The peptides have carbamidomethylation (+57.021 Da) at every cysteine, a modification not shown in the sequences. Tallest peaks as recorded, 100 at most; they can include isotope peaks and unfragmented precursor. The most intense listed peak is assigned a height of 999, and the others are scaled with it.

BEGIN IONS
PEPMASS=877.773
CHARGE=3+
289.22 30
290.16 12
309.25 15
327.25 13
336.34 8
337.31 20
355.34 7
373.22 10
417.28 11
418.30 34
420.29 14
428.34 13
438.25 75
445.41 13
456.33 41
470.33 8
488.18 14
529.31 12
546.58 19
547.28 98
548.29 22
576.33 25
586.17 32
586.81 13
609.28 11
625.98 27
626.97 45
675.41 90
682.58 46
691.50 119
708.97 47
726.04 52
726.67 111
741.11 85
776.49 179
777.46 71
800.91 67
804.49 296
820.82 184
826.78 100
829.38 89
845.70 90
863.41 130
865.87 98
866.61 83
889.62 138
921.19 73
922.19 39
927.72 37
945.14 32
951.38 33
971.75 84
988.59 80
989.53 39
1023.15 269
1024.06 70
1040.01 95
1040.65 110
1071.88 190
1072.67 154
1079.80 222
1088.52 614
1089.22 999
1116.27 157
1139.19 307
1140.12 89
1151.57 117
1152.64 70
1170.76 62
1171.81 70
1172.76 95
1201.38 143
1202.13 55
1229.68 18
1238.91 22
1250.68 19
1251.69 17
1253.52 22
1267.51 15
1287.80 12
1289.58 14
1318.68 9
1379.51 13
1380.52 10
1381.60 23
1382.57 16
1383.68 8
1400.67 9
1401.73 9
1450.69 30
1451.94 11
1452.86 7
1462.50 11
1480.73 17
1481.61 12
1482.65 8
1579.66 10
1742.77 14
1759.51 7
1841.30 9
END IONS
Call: PGSITPHTNFEAEVYVLTKEEGGR (99%)
Modified residues: none
Chemical formula: C116H179N31O39
Share of listed intensity explained: 41%
Source protein: Elongation factor Tu (tuf, B1XI63)
Location: 306-329
Neutral mass: 2630.297 Da
Fragment ions: 289.22: y3 | 418.30: y4 | 438.25: b5-H2O | 456.33: b5 | 547.28: y5 | 548.29: y5+i | 625.98: y11²⁺ | 626.97: b12²⁺ | 675.41: y6 | 691.50: b13²⁺ | 741.11: b14²⁺ | 776.49: y7 | 777.46: y7+i | 826.78: y22³⁺ | 845.70: y23³⁺ | 889.62: y8 | 921.19: y16²⁺ | 971.75: y17²⁺ | 988.59: y9 | 989.53: y9+i | 1040.01: y18²⁺ | 1079.80: y19-H2O²⁺ | 1088.52: y19²⁺ | 1139.19: y20²⁺ | 1151.57: y10 | 1152.64: y10+i | 1381.60: b13 | 1382.57: b13+i | 1450.69: y13 | 1480.73: b14 | 1481.61: b14+i

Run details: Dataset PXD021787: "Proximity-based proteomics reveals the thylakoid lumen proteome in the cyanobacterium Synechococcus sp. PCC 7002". The study's record names Synechococcus sp. and Picosynechococcus sp. PCC 7002. Cleaved with trypsin. These spectra were measured on Q Exactive HF-X. The fragment scans are low resolution (about ±0.5 m/z).